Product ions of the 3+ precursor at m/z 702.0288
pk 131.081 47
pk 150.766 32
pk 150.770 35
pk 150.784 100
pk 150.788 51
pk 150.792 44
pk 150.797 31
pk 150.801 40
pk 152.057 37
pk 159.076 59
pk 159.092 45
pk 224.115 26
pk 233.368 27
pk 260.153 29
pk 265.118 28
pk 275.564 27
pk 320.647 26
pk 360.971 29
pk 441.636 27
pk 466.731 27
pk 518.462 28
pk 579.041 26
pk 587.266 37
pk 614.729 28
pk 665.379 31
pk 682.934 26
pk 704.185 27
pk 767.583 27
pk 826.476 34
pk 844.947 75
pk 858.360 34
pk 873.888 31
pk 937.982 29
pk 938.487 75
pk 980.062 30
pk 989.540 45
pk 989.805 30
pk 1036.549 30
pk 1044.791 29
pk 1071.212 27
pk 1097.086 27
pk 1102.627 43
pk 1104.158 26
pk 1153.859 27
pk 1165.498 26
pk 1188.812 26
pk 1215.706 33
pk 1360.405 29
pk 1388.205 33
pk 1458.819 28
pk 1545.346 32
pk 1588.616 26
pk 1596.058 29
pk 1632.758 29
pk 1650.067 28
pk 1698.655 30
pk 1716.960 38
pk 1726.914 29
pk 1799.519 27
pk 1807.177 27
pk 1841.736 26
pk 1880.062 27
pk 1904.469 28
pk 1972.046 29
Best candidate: SAAWDDSGVLLYTTLNHLK [0.90]
Mods: none | Intensity explained: 20% | Protein: Coatomer subunit alpha (CHLRE_13g565850v5, A0A2K3CZA0) | Residues: 535-553 | Taxon: Chlamydomonas reinhardtii | Measured neutral mass: 2103.065 Da
Annotated peaks: 131.081: a2, 159.076: b2, 159.092: Imm-W, 826.476: y7, 844.947: y15 2+, 937.982: y16 2+, 989.540: y8, 1102.627: y9, 1215.706: y10, 1458.819: y13

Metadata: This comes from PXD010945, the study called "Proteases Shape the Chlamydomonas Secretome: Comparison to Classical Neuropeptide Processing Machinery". Species of origin: Chlamydomonas reinhardtii. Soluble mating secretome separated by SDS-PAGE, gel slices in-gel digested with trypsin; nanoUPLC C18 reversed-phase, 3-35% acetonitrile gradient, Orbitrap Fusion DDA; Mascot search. Conditions of this sample: material: soluble secretome of mating gametes; extract: SDS-PAGE gel slice, tryptic digest. The digesting enzyme was trypsin. The instrument used was Orbitrap Fusion.